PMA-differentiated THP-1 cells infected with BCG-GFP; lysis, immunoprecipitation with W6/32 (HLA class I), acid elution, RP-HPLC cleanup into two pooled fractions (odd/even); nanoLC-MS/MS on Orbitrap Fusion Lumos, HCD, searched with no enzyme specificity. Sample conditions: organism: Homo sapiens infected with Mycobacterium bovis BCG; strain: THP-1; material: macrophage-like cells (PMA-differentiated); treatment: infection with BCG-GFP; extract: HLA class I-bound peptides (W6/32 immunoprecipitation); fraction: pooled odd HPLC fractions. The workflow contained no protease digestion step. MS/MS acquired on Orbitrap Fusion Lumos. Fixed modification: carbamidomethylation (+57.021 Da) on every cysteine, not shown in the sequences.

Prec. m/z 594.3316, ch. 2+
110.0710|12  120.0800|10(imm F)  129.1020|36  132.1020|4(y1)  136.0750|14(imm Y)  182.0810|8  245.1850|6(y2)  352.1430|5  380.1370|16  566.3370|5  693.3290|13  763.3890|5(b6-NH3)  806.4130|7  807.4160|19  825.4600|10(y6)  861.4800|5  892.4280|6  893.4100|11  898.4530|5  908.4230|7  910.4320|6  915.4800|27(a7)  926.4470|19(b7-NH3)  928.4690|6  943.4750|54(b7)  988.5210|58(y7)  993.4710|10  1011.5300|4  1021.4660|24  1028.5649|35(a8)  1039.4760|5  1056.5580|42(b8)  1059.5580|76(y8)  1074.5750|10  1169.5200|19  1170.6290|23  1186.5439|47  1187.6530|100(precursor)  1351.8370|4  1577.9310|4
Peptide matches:
#1 KAYNRFYLL [very strong, 99%]
PTMs: none | Precursor mass error: -1.0 ppm | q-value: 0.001 | Measured neutral mass: 1186.649 Da | Order not shown by the fragments: N4-Y7